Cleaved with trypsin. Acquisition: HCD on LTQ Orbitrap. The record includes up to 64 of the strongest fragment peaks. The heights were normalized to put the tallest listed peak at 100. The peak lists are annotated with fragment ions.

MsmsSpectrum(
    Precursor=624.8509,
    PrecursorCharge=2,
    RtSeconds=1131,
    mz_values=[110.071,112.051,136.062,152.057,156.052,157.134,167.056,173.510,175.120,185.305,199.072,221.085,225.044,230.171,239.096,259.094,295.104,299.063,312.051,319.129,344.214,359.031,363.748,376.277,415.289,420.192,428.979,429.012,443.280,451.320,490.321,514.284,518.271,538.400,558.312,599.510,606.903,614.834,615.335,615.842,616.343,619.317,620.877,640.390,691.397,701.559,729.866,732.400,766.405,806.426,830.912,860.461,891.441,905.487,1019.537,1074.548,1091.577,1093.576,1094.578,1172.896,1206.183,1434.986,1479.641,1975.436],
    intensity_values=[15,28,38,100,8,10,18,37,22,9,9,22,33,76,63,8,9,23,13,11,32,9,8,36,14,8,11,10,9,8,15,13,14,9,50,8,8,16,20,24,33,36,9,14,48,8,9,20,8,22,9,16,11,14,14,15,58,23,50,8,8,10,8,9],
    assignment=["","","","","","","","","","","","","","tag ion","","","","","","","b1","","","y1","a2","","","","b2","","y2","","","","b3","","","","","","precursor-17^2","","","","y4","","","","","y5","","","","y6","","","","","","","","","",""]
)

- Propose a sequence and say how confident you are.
  [TMT6plex]-NVDSNNK[TMT6plex] (good)

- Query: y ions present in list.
  y1, y2, y4, y5 and y6.

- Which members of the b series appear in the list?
  b1, b2 and b3.

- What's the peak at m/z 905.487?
  The signal at m/z 905.487 is annotated y6: the last 6 residues (VDSNNK), charge 1+.